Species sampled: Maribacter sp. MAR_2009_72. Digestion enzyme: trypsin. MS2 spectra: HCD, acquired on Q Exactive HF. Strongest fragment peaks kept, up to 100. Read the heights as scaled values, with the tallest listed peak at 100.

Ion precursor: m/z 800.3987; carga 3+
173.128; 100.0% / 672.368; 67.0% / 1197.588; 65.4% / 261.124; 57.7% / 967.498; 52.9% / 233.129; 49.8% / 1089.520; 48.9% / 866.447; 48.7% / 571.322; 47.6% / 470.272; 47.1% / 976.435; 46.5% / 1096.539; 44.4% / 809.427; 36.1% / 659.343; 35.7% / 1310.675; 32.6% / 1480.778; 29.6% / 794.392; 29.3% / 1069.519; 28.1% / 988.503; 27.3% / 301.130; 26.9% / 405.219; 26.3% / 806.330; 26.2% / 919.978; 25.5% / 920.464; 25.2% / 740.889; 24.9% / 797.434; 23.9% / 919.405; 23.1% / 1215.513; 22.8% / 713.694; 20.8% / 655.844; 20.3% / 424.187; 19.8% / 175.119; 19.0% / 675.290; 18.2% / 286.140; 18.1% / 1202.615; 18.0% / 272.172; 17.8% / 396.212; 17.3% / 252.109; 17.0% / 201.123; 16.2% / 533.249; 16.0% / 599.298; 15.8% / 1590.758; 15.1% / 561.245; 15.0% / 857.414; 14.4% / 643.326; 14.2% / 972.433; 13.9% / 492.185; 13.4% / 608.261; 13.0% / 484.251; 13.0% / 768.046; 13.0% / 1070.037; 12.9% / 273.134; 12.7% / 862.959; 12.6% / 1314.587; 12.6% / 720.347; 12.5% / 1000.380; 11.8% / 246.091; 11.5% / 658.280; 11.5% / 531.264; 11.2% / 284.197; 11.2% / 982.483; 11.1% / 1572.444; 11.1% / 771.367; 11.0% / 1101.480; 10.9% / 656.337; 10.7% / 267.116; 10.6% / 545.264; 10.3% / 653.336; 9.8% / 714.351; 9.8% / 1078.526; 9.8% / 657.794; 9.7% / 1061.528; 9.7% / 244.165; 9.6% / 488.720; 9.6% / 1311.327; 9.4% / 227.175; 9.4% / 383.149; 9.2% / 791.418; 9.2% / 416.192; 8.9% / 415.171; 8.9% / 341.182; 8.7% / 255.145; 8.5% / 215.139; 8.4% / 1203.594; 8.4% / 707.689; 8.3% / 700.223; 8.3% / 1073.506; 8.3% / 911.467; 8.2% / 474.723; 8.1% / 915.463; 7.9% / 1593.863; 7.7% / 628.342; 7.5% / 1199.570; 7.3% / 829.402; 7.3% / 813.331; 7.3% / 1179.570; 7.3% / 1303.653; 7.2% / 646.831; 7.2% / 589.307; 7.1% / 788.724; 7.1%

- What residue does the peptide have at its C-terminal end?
  Residue: arginine (R).

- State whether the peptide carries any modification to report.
  The answer is no.

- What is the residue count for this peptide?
  Length: 21 residues.

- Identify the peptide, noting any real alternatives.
  PYYHNMIGILTETGHTTPTPR
Confidence: high

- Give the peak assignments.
  175.119  y(1)
215.139  int LT
227.175  int IL
233.129  a(2)
246.091  int NM
252.109  int HN
255.145  y(2)-17
261.124  b(2)
272.172  y(2)
273.134  int YH-28
284.197  int IGI
301.130  int YH
383.149  int HNM
396.212  y(7)-18(2+)
405.219  y(7)(2+)
415.171  int YHN
424.187  b(3)
470.272  y(4)
484.251  y(9)(2+)
488.720  b(8)(2+)
533.249  a(4)
545.264  b(9)(2+)
561.245  b(4)
571.322  y(5)
599.298  y(11)(2+)
643.326  b(11)-18(2+)
646.831  y(12)-18(2+)
655.844  y(12)(2+)
659.343  y(18)(3+)
672.368  y(6)
675.290  b(5)
713.694  y(19)(3+)
740.889  y(14)(2+)
768.046  y(20)(3+)
791.418  y(7)-18
794.392  precursor-18(3+)
797.434  y(15)(2+)
806.330  b(6)
809.427  y(7)
862.959  y(16)(2+)
866.447  y(8)
911.467  y(17)-17(2+)
919.405  b(7)
919.978  y(17)(2+)
967.498  y(9)
976.435  b(8)
988.503  y(18)(2+)
1061.528  y(19)-17(2+)
1070.037  y(19)(2+)
1078.526  y(10)-18
1089.520  b(9)
1096.539  y(10)
1179.570  y(11)-18
1197.588  y(11)
1202.615  b(10)
1303.653  b(11)
1310.675  y(12)
1480.778  y(14)
1590.758  b(14)
1593.863  y(15)